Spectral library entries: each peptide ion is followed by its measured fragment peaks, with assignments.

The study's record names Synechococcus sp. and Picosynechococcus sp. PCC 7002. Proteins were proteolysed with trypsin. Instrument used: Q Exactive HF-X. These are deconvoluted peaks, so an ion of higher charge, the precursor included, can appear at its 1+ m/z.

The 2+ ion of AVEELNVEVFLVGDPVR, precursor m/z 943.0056
201.1234 | 16
209.0914 | 13
211.1439 | 77
212.1026 | 19
215.1389 | 11
226.1183 | 59
226.1550 | 12
228.1709 | 9
243.1340 | 10
244.1314 | 13
254.1496 | 52
259.0914 | 20
261.1551 | 60
282.1802 | 59
283.1422 | 10
300.1555 | 16 b3
309.1541 | 15
312.1557 | 12 DPV internal
325.1872 | 17
327.1656 | 22
332.1237 | 10
341.1451 | 14
350.1323 | 16
358.1648 | 8
371.2388 | 77 y3
372.1760 | 10 EEL internal
412.1845 | 12
420.1862 | 8
429.1967 | 20 b4
461.1672 | 8
471.2910 | 100
543.2829 | 34 y5
582.3220 | 14
600.3360 | 13
639.2956 | 11 b6-NH3
642.3561 | 20 y6
656.3168 | 9 b6
711.3655 | 12
729.3734 | 17
755.4279 | 13 y7
787.9118 | 9
857.4717 | 43
858.4607 | 10
897.4289 | 11
902.5037 | 52 y8
945.4411 | 8
952.4960 | 12
956.5319 | 30
965.4739 | 8 b9-H2O
966.4738 | 9 b9-NH3
1001.5670 | 26 y9
1103.6042 | 43
1122.5334 | 31
1130.6156 | 55 y10
1229.6985 | 30 y11
1266.6466 | 22
1343.7240 | 41 y12
1344.7102 | 20
1367.7058 | 33
1456.8073 | 11 y13
1575.8051 | 9
1592.8136 | 37
1592.8276 | 80
1594.7919 | 17 b15-NH3
Chance of being right: 0.99

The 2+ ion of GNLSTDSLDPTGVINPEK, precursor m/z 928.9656
201.1233 | 6 LS internal
216.1821 | 3
227.1024 | 4 PE internal
240.1324 | 7
246.6228 | 3
257.1602 | 7 a3
259.1044 | 3
276.1542 | 4 y2
285.1546 | 23 b3
315.5782 | 4
337.1490 | 4
354.1764 | 6 b4-H2O
355.1567 | 5 b4-NH3
355.1988 | 5 y3-H2O
357.1715 | 4
372.1915 | 8 b4
373.2073 | 45 y3
417.1972 | 4 LSTD internal
442.2305 | 4
455.2231 | 4 b5-H2O
470.2242 | 12 y4-NH3
487.2486 | 28 y4
532.2217 | 4
553.2256 | 4
582.3218 | 13 y5-H2O
600.3295 | 12 y5
622.2628 | 3
697.3441 | 4
699.3918 | 4 y6
756.4196 | 11 y7
954.5234 | 100 y9
1069.5481 | 35 y10
1070.5347 | 8
1182.6294 | 8 y11
1183.6146 | 4
1269.6482 | 10 y12
1384.6879 | 20 y13
1485.7219 | 17 y14
1572.7758 | 6 y15
1573.7332 | 5
Chance of being right: 0.99

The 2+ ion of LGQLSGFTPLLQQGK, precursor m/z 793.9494
201.1228 | 10 LS internal
204.1341 | 12 y2
211.1431 | 8 PL internal
225.0977 | 8
229.4124 | 7
240.1331 | 9
251.1025 | 19
254.1490 | 10
279.0984 | 24
299.1711 | 100 b3
314.1771 | 8
332.1919 | 12 y3
351.1675 | 12
368.1946 | 9
392.1806 | 25
401.2009 | 12
443.2257 | 17 y4-NH3
460.2534 | 10 y4
481.2756 | 8 b5-H2O
573.3346 | 15 y5
703.4261 | 20
766.4376 | 11 y7-NH3
767.4299 | 31
783.4668 | 88 y7
884.5137 | 33 y8
935.4852 | 13
936.4937 | 19
1031.5804 | 9 y9
1072.5516 | 53
1088.5957 | 41 y10
1175.6450 | 51 y11
1288.7216 | 28 y12
1452.4142 | 8
1586.8203 | 35
Chance of being right: 0.99